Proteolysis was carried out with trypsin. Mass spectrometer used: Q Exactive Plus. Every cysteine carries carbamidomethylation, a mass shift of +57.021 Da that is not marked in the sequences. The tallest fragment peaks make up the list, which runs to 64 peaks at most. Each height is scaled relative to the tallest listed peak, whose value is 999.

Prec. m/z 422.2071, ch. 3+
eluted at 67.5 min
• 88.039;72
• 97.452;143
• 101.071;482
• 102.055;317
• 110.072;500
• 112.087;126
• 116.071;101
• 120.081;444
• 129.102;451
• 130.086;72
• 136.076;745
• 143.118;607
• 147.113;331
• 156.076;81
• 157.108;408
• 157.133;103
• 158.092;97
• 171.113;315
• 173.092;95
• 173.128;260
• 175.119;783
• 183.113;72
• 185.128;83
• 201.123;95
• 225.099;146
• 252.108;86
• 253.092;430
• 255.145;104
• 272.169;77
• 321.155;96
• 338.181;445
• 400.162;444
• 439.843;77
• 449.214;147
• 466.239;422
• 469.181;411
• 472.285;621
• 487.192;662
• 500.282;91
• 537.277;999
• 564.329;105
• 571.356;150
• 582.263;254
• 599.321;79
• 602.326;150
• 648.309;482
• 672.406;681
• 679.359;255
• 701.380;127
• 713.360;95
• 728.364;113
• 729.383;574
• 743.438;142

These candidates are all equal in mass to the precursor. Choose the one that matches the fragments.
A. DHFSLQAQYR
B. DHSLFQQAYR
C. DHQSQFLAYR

Answer A: DHFSLQAQYR. How many b and y ions does each candidate match? 7 for A, 4 for B and 3 for C.

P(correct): 0.99
Explained peaks: y1 +R 175.119 | y2 +Y 338.181 | y3 +Q 466.239 | y4 +A 537.277 | b2 +DH 253.092 | b3 +F 400.162 | b4 +S 487.192 | y1-H2O 157.108 | y1-NH3 158.092 | y2-NH3 321.155 | y3-NH3 449.214 | y5-NH3 648.309 | b4-H2O 469.181 | b5-H2O 582.263 | a1 88.039 | a2 225.099 | internal-SL-CO 173.128 | internal-SL-H2O 183.113 | internal-SL 201.123 | Q immonium 101.071 | H immonium 110.072 | R-NH3 immonium 112.087 | F immonium 120.081 | Y immonium 136.076